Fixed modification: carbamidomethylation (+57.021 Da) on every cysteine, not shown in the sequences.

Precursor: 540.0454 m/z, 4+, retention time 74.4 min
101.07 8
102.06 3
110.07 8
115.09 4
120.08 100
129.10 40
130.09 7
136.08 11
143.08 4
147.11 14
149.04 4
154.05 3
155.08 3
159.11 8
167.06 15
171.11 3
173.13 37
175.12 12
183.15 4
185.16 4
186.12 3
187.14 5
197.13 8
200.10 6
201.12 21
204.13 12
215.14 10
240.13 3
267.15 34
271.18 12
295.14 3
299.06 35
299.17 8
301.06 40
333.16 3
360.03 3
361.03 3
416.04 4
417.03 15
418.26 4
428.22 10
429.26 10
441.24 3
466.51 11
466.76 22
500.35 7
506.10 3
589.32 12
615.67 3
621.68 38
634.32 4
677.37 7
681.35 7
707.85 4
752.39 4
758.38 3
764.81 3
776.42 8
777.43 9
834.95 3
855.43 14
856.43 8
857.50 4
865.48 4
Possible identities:
1) FFPPLQKPESEPDKVTIGK (90%)
Modifications: none; Formula: C101H157N23O29; Calculated mass: 2156.1518 Da; Mass error: +0.3 ppm; Share of listed intensity explained: 49%; Backbone bonds with an ion: 8 of 18; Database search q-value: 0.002; Protein match: Zinc finger MYM-type protein 4 (Zmym4, A2A791); Organism: Mus musculus; Order not shown by the fragments: L5-E11, P12-V15
Matched peaks: [(120.08, "imm F"), (129.10, "y1-H2O"), (621.68, "y17+++"), (267.15, "a2"), (466.76, "y17++++ isotope"), (201.12, "y4-NH3++"), (147.11, "y1"), (589.32, "y16+++"), (204.13, "y2"), (466.51, "y17++++"), (429.26, "y8++"), (159.11, "y3++"), (101.07, "imm Q"), (130.09, "y1-NH3"), (857.50, "y8"), (418.26, "y4"), (295.14, "b2"), (834.95, "y15++"), (102.06, "imm E"), (186.12, "y2-H2O")]

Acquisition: The biological material was derived from Mus musculus. The sample: strain: E14 embryonic stem cells; material: nuclear extract; genotype: endogenous N-terminal FLAG-HA-tagged Kat6b; treatment: FLAG affinity purification, bait KAT6B; extract: anti-FLAG pull-down eluate, in-gel trypsin digest. Protease used: trypsin. The mass spectrometer used was Orbitrap Fusion Lumos, with HCD as the fragmentation method.